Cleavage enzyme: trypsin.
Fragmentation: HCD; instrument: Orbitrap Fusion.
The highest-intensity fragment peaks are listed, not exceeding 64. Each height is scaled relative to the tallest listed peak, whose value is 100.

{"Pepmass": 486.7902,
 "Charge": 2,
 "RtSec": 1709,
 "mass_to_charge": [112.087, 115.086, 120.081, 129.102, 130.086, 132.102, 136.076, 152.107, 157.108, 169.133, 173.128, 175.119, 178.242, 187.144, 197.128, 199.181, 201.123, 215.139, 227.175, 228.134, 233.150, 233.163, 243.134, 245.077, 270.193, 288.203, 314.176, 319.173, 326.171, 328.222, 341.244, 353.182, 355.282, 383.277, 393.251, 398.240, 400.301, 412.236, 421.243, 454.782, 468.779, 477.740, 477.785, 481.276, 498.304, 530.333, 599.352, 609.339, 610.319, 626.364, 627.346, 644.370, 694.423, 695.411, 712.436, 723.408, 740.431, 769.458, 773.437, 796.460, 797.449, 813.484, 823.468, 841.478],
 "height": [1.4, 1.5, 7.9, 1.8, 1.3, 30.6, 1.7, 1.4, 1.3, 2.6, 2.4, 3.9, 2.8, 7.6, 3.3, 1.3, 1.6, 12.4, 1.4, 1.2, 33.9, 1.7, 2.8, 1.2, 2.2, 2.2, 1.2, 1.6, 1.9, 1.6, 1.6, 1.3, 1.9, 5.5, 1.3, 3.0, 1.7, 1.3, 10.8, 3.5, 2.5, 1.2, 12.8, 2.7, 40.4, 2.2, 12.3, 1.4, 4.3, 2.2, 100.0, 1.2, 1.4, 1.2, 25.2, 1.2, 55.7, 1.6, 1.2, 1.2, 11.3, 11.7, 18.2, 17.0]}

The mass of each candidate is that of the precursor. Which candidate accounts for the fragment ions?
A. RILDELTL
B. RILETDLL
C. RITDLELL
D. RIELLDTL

A

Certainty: 99%
Labelled peaks:
* 132.102 = y1
* 233.150 = y2
* 270.193 = b2
* 383.277 = b3
* 498.304 = b4
* 627.346 = b5
* 314.176 = b5^2
* 740.431 = b6
* 841.478 = b7
* 421.243 = b7^2
* 215.139 = y2-18
* 328.222 = y3-18
* 481.276 = b4-17
* 609.339 = b5-18
* 610.319 = b5-17
* 723.408 = b6-17
* 823.468 = b7-18
* 412.236 = b7-18^2
* 355.282 = a3
* 599.352 = a5
* 712.436 = a6
* 813.484 = a7
* 477.785 = prec-18^2
* 199.181 = int(IL-28)
* 227.175 = int(IL)
* 243.134 = int(EL)
* 245.077 = int(DE)
* 112.087 = Imm-R-17